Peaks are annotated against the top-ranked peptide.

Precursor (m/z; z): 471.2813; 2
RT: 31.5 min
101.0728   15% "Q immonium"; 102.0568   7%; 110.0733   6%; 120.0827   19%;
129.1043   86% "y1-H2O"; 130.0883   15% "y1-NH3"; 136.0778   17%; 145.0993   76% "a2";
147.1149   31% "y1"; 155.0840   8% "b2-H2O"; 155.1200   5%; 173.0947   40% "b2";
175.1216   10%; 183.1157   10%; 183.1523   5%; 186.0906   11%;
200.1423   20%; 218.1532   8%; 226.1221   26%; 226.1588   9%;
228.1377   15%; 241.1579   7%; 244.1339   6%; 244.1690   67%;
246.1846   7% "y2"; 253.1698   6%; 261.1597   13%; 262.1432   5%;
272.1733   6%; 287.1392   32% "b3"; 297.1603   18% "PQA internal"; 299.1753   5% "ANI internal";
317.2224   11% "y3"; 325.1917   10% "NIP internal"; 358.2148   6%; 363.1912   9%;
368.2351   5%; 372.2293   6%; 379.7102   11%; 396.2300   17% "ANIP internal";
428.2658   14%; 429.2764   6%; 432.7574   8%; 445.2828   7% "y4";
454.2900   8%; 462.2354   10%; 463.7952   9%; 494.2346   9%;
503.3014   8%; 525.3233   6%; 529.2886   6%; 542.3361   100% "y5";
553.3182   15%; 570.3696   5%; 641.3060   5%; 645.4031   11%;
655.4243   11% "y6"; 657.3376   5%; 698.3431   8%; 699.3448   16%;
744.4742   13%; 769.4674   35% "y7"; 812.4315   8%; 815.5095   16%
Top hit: TANIPQAVK
Est. probability: 99%
Calculated monoisotopic mass: 940.5342 Da
Precursor error: +14.7 ppm
Bond coverage: 7 of 8
Neutral mass: 940.548 Da

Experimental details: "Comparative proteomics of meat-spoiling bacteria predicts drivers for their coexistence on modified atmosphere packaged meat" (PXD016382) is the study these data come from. The proteins were cleaved with trypsin. For these measurements the instrument was Q Exactive HF-X and fragmentation was done by HCD.